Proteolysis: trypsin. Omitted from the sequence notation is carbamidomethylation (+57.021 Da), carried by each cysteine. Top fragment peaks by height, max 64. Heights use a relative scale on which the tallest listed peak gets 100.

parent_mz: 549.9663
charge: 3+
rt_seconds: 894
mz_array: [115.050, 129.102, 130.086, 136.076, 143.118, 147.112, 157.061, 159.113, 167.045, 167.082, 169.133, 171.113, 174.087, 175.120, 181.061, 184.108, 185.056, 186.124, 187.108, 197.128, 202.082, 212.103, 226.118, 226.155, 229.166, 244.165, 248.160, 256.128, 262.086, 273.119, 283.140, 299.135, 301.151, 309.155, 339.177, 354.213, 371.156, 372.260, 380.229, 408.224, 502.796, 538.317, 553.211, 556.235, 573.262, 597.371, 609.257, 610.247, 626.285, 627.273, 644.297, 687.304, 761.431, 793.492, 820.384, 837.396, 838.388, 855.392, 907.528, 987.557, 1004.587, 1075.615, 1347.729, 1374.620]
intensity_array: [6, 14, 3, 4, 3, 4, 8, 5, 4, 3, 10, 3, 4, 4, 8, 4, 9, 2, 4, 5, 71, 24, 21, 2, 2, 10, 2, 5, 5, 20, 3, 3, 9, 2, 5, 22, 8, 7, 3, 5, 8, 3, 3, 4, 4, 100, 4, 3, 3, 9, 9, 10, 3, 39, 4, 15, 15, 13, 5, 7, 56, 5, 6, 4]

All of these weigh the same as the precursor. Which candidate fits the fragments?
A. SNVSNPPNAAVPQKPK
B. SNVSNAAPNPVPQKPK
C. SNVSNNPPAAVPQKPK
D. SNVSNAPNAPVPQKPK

Answer: B

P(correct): 99%
Marked peaks: 129.102 y1-H2O | 130.086 y1-NH3 | 147.112 y1 | 159.113 internal VS-CO | 169.133 internal PV-CO | 174.087 a2 | 184.108 internal PN-CO | 185.056 b2-NH3 | 187.108 internal VS | 197.128 internal PV | 202.082 b2 | 212.103 internal PN | 226.118 internal PQ | 226.155 y2-H2O | 244.165 y2 | 273.119 internal SNA | 283.140 b3-H2O | 301.151 b3 | 309.155 internal PNP | 354.213 internal PQK | 371.156 b4-NH3 | 372.260 y3 | 408.224 internal PNPV | 502.796 y9²⁺ | 538.317 y10²⁺ | 556.235 b6-NH3 | 573.262 b6 | 597.371 y5 | 626.285 b7-H2O | 627.273 b7-NH3 | 644.297 b7 | 793.492 y7 | 855.392 b9 | 907.528 y8 | 987.557 y9-NH3 | 1004.587 y9 | 1075.615 y10 | 1347.729 y13